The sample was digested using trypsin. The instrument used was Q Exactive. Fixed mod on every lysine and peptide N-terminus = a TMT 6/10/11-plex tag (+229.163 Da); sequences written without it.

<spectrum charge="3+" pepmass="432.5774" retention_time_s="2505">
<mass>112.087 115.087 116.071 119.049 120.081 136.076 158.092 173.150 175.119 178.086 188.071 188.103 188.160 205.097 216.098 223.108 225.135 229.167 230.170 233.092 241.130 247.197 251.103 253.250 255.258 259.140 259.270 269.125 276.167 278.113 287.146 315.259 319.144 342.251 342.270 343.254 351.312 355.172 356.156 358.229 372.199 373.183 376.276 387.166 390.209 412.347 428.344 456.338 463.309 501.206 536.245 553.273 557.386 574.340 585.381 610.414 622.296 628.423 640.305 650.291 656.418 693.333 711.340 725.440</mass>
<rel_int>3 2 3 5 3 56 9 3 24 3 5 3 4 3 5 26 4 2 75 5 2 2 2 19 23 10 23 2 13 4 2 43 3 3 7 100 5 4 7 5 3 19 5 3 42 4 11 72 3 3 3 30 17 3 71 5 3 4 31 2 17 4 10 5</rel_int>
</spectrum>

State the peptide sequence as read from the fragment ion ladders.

Precursor m/z = 432.5774, charge = 3+, neutral mass = 1294.710 Da.

For the y series, read from the C-terminus and start from water plus a proton (19.018):
y1 175.119: +156.101 = R
y2 276.167: +101.048 = T
y3 390.209: +114.042 = N
y4 553.273: +163.064 = Y
y5 640.305: +87.032 = S
y6 711.340: +71.035 = A
Final y -> MH+: 584.38 = an unassigned stretch

b series read N-terminus first; origin at a proton (1.007):
b1 343.254: +342.247 = L/I with the terminal +229.16
b2 456.338: +113.084 = L/I
b3 585.381: +129.043 = E
b4 656.418: +71.037 = A

The matched peptide reads ILEASYNTR and has a calculated mass of 1294.708 Da. The mass differences alone cannot distinguish L from I.

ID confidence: 0.99
Marked peaks:
ion	m/z
imm. R-NH3	112.087
imm. Y	136.076
y1-NH3	158.092
y1	175.119
int(NT-CO)	188.103
int(NT)	216.098
int(SY-CO)	223.108
intact tag	230.170
int(SY-H2O)	233.092
int(SY)	251.103
y2-NH3	259.140
y2	276.167
int(YN)	278.113
a1	315.259
b1	343.254
y3-H2O	372.199
y3-NH3	373.183
y3	390.209
a2	428.344
b2	456.338
y4-NH3	536.245
y4	553.273
a3	557.386
b3	585.381
y5-H2O	622.296
a4	628.423
y5	640.305
b4	656.418
y6-H2O	693.333
y6	711.340
b5-H2O	725.440